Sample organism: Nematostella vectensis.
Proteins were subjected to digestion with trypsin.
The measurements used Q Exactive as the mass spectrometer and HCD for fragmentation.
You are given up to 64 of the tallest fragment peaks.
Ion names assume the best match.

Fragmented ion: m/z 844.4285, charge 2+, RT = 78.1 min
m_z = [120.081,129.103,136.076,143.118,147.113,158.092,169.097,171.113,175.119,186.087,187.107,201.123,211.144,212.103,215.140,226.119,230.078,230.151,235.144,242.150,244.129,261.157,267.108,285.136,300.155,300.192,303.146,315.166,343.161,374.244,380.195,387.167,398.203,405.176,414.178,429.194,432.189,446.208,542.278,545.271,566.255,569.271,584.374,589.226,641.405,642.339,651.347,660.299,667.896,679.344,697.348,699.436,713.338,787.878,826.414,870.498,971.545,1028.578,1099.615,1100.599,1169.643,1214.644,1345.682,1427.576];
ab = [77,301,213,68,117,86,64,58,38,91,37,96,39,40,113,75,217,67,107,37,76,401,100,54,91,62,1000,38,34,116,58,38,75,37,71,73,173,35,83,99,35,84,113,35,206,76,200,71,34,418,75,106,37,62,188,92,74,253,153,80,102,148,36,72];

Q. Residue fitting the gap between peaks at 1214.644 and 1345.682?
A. That is a gap of 131.038, so it matches methionine (M) (residue mass 131.040).

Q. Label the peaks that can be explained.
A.
y1 147.113
y2 261.157
y3 374.244
y5 584.374
y6 641.405
y8 870.498
y9 971.545
y10 1028.578
y11 1099.615
y12 1214.644
y13 1345.682
y16(2+) 787.878
b2 171.113
b4 343.161
b6 589.226
y1-H2O 129.103
y2-NH3 244.129
a2 143.118
a4 315.166
int. GN(deam)G 230.078

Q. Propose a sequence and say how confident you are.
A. IGN(deam)GMDAGTTQGPLINK - 98%